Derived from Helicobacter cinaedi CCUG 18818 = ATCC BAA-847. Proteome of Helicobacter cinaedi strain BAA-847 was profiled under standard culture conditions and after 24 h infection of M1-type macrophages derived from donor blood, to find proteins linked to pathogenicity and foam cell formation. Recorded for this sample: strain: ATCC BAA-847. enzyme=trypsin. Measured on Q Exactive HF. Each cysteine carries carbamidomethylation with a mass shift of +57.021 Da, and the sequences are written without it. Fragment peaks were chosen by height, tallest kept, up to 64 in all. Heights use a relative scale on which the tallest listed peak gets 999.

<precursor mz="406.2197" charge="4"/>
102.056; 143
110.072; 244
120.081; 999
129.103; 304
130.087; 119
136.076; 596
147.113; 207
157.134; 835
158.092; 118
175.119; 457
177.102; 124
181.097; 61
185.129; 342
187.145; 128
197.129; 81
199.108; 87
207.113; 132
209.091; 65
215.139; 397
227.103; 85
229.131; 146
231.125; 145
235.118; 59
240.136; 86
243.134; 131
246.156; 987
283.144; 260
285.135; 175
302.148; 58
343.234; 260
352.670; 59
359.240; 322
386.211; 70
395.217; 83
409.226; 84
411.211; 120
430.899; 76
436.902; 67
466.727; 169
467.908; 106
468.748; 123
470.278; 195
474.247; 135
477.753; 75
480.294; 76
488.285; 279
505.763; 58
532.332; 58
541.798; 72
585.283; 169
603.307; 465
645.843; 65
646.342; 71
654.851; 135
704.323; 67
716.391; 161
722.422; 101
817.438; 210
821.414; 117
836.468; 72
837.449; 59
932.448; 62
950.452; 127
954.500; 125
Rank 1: ALEPEKHTLDEIAR [firm, 99%]
Formula: C70H116N20O24 | Share of listed intensity explained: 56% | Backbone bonds with an ion: 11 of 13 | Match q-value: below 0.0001 | Organism: Helicobacter cinaedi | Order not fixed by the main ion series: A1-L2, P4-E5
Identified fragments: 102.056 -> immonium E, 110.072 -> immonium H, 157.134 -> a2+, 158.092 -> y1-NH3+, 175.119 -> y1+, 185.129 -> b2+, 187.145 -> int TL-CO, 197.129 -> int TL-H2O, 199.108 -> int EP-CO, 209.091 -> int EP-H2O, 215.139 -> int TL, 227.103 -> int EP, 229.131 -> y2-NH3+, 243.134 -> int LE, 246.156 -> y2+, 359.240 -> y3+, 409.226 -> y7++, 436.902 -> y11+++, 468.748 -> y8-H2O++, 470.278 -> y4-H2O+, 477.753 -> y8++, 480.294 -> int KHTL, 488.285 -> y4+, 541.798 -> y9++, 603.307 -> y5+, 645.843 -> y11-H2O++, 646.342 -> y11-NH3++, 654.851 -> y11++, 716.391 -> y6+, 817.438 -> y7+, 954.500 -> y8+